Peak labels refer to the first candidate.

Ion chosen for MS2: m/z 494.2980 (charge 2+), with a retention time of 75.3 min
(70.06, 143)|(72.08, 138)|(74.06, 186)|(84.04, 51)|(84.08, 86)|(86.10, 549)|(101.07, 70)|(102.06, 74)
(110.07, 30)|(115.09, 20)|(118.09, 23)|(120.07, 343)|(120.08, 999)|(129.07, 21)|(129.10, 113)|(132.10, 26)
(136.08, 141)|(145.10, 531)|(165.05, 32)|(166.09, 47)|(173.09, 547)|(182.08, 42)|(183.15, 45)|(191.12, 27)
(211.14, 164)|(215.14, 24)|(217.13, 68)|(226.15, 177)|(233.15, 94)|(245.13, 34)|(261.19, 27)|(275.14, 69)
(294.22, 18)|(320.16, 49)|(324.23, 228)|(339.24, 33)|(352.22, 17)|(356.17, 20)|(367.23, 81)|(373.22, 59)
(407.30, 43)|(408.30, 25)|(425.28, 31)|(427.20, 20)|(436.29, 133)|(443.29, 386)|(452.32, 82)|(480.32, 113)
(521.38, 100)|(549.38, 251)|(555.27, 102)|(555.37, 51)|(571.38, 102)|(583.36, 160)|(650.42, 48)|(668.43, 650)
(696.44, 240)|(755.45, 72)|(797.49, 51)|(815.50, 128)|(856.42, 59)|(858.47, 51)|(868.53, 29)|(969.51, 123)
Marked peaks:
70.06 immonium P
74.06 a1
84.08 immonium K-NH3
86.10 immonium L/I
102.06 y1-H2O
120.07 y1
120.08 immonium F
145.10 a2
173.09 b2
183.15 PL-CO internal
211.14 PL internal
215.14 y2-H2O
217.13 FP-CO internal
226.15 PK internal
233.15 y2
245.13 FP internal
320.16 b3
324.23 PLL internal
339.24 KPL internal
373.22 FPK internal
425.28 y4-H2O
436.29 PKPL internal
443.29 y4
452.32 KPLL internal
549.38 PKPLL internal
571.38 y5
650.42 y6-H2O
668.43 y6
755.45 b7
797.49 y7-H2O
815.50 y7
868.53 b8
Peptide candidates:
#1 TAFPKPLLT - 99%
Modifications: none
Monoisotopic mass: 986.5801 Da
Mass error: +1.4 ppm
Explained intensity: 75%
Bond coverage: 6 of 8
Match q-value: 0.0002
Protein: 2-(3-amino-3-carboxypropyl)histidine synthase subunit 1 (DPH1, Q9BZG8)

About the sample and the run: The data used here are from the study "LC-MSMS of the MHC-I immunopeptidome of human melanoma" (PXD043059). The sample is from Homo sapiens. Sample details: extract: MHC class I immunoprecipitated peptides. Data were acquired on peptides that had not been treated with a protease. MS instrument: orbitrap.